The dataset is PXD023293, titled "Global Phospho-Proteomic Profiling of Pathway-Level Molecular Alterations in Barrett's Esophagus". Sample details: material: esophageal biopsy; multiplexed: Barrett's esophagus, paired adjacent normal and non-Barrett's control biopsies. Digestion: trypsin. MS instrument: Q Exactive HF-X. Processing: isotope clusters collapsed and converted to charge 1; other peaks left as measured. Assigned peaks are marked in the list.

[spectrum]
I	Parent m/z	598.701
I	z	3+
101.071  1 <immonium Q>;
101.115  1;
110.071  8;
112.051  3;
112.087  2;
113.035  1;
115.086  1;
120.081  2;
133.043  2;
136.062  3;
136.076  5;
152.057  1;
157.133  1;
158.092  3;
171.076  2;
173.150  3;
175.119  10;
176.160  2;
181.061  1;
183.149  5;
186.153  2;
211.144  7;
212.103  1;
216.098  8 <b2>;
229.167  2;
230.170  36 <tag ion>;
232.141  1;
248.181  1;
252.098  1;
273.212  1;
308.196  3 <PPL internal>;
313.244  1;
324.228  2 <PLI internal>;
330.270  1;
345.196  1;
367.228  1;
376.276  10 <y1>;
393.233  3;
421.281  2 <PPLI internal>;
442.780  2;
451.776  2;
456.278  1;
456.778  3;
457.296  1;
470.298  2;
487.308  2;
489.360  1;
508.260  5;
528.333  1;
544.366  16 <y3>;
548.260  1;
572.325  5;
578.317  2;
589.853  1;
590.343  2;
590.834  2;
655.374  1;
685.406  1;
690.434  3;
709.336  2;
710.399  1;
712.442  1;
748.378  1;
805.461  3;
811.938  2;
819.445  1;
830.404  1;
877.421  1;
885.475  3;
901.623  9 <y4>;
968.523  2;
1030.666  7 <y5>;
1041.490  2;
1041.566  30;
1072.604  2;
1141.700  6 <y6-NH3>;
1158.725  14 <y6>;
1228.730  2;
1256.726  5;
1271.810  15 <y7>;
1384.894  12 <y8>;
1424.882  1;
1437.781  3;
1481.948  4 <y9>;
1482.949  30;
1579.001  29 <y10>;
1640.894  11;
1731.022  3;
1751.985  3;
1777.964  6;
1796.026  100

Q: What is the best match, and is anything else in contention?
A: TNPPLIQEK[TMT6plex]PAK[TMT6plex]
Estimated probability: 99%

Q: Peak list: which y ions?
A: y1, y3, y4, y5, y6, y7, y8, y9 and y10.

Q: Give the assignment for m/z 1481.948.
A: At m/z 1481.948 the ion is y9, which denotes the last 9 residues (PLIQEKPAK), charge 1+.

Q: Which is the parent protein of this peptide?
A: Eukaryotic translation initiation factor 4 gamma 2 (EIF4G2, P78344), residues 521 to 532.

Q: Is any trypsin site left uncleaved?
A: No missed cleavages.